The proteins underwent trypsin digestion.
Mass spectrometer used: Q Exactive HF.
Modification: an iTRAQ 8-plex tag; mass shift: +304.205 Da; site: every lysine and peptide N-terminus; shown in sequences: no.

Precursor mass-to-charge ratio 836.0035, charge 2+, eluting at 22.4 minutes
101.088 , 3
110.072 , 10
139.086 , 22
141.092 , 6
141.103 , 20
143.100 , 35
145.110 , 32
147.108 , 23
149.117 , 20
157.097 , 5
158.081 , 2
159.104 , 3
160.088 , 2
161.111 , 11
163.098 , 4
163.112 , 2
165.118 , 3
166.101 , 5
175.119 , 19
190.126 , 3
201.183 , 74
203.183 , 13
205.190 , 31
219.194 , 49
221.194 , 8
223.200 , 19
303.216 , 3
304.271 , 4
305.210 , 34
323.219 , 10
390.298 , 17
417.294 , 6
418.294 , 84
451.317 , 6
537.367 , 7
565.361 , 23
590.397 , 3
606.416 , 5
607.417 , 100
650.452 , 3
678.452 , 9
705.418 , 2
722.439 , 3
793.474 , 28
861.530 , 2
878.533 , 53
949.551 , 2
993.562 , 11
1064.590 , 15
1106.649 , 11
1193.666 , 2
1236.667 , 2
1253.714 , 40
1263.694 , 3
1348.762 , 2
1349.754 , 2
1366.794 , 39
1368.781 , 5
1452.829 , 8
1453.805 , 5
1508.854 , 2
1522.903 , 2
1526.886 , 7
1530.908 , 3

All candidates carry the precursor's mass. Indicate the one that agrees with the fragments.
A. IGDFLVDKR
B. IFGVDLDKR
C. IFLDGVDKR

Option: C; peptide: IFLDGVDKR.

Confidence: firm
Peak assignments:
| m/z | ion |
|---|---|
| 607.417 | y(2)+ |
| 418.294 | b(1)+ |
| 878.533 | y(5)+ |
| 1253.714 | y(8)+ |
| 305.210 | intact tag |
| 793.474 | b(4)+ |
| 565.361 | b(2)+ |
| 175.119 | y(1)+ |
| 390.298 | a(1)+ |
| 1064.590 | b(7)+ |
| 1106.649 | y(7)+ |
| 993.562 | y(6)+ |
| 678.452 | b(3)+ |
| 537.367 | a(2)+ |
| 157.097 | int. GV |
| 722.439 | y(3)+ |
| 650.452 | a(3)+ |
| 590.397 | y(2)-NH3+ |
| 949.551 | b(6)+ |
| 1236.667 | y(8)-NH3+ |
| 705.418 | y(3)-NH3+ |